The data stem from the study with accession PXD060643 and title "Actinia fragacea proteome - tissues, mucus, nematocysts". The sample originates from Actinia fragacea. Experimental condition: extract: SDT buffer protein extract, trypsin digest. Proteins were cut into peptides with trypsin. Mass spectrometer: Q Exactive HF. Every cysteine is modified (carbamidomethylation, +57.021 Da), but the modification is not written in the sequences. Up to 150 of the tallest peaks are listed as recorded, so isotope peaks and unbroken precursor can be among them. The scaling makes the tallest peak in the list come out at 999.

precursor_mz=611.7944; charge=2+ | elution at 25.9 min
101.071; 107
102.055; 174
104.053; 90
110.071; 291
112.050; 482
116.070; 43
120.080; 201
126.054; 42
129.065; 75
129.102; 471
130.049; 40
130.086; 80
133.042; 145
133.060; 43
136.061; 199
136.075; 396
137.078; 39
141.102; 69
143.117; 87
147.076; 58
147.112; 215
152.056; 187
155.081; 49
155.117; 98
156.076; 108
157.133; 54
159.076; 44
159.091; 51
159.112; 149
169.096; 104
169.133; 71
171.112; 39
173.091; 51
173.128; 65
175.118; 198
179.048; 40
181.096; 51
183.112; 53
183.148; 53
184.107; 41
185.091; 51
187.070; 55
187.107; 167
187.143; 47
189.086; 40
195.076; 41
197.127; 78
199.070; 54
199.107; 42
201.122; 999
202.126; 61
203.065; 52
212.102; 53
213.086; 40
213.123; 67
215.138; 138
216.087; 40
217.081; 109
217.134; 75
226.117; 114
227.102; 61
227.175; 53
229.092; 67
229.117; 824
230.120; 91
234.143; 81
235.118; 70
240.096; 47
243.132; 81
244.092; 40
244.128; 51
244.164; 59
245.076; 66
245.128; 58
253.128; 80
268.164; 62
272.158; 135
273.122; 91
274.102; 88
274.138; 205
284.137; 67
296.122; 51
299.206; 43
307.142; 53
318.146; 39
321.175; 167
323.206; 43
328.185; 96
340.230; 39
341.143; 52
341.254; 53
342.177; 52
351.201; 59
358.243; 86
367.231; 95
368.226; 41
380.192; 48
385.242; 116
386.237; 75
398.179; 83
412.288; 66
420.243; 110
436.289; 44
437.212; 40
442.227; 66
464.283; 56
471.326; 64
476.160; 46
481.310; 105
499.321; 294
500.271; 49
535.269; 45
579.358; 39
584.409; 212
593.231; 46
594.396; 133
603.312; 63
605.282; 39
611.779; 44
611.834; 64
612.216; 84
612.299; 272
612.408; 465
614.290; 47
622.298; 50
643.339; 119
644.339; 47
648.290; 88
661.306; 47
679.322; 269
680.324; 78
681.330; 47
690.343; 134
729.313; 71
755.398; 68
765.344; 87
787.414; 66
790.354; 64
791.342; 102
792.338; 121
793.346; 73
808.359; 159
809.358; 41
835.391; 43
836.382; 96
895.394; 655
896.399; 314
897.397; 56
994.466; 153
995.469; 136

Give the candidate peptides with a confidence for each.
DLVSEGSDVSSK
Conf.: 0.99

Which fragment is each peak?
- imm. E, 102.06
- y1-H2O, 129.10
- y1-NH3, 130.09
- y1, 147.11
- a2, 201.12
- a2 isotope, 202.13
- b2, 229.12
- b2 isotope, 230.12
- y2, 234.14
- internal SEG, 274.10
- internal VSS, 274.14
- y3, 321.18
- b3, 328.19
- y4, 420.24
- y5, 535.27
- y6, 622.30
- y7-H2O, 661.31
- y7, 679.32
- y7 isotope, 680.32
- y7 2nd isotope, 681.33
- y8-H2O, 790.35
- y8-NH3, 791.34
- y8, 808.36
- y8 isotope, 809.36
- y9, 895.39
- y9 isotope, 896.40
- y9 2nd isotope, 897.40
- y10, 994.47
- y10 isotope, 995.47

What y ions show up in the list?
y1, y2, y3, y4, y5, y6, y7, y8, y9 and y10.

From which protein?
Mucin-5AC-like (LOC116287950, A0A6P8HCV4, Actinia tenebrosa), residues 734 to 745.

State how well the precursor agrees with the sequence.
Against the calculated m/z of 611.7935, the error is +1.4 ppm.

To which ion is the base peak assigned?
The peak at m/z 201.122 belongs to a2, i.e. the first 2 residues (DL), charge 1+, minus CO.